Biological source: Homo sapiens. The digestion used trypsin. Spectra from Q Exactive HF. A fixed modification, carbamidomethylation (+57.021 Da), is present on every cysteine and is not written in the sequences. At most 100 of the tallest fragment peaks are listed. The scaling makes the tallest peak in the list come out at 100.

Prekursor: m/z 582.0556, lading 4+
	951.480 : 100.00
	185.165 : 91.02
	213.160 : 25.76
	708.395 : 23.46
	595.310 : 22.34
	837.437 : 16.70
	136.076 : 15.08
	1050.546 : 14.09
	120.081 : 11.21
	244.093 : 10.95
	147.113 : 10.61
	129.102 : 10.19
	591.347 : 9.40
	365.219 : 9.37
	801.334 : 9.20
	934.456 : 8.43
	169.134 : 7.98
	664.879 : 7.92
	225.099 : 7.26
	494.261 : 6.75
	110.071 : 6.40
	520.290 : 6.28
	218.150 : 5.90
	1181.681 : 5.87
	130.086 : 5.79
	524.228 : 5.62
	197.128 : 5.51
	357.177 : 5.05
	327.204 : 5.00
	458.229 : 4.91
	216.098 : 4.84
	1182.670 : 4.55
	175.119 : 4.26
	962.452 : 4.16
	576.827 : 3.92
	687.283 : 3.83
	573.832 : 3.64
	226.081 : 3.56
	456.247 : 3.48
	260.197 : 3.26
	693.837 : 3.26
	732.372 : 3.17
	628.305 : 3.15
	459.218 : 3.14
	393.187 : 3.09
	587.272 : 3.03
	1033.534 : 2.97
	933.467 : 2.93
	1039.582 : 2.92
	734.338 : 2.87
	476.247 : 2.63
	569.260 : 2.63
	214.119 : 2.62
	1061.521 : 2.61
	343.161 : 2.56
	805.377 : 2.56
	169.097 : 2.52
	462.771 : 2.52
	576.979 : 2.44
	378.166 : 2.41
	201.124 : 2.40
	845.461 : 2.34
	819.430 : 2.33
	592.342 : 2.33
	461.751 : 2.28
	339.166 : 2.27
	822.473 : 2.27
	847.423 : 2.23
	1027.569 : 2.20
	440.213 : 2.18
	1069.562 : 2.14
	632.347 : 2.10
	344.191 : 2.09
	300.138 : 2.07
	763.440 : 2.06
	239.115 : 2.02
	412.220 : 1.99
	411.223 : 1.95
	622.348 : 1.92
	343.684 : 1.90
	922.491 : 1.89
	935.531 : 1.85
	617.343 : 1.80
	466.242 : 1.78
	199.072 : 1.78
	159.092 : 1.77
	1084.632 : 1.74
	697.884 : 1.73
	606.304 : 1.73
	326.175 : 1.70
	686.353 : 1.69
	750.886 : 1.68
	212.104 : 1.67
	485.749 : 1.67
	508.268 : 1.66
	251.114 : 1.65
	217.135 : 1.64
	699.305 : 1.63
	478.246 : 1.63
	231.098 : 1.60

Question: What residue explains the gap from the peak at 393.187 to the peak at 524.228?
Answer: A difference of 131.041 is observed; it matches methionine (M), residue mass 131.040.

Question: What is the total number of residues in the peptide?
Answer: 20 residues long.

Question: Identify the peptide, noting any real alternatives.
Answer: SHPAMYNPVFPMNNRPIVIK, probability 99%

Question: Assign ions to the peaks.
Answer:
136.076: Y immonium
120.081: F immonium
147.113: y1+
129.102: y1-H2O+
591.347: y10++
801.334: b7+
664.879: y11++
225.099: b2+
110.071: H immonium
1181.681: y10+
130.086: y1-NH3+
524.228: b5+
260.197: y2+
393.187: b4+
1084.632: y9+

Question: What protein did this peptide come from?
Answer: Semaphorin-3A (SEMA3A, Q14563), residues 405 to 424.

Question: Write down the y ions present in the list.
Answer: y1, y2, y9, y10 and y11.

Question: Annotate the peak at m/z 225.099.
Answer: The peak at m/z 225.099 is the ion b2+, which here means the first 2 residues (SH), charge 1+.

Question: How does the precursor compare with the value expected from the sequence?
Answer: Calc. m/z 582.0553, error +0.5 ppm.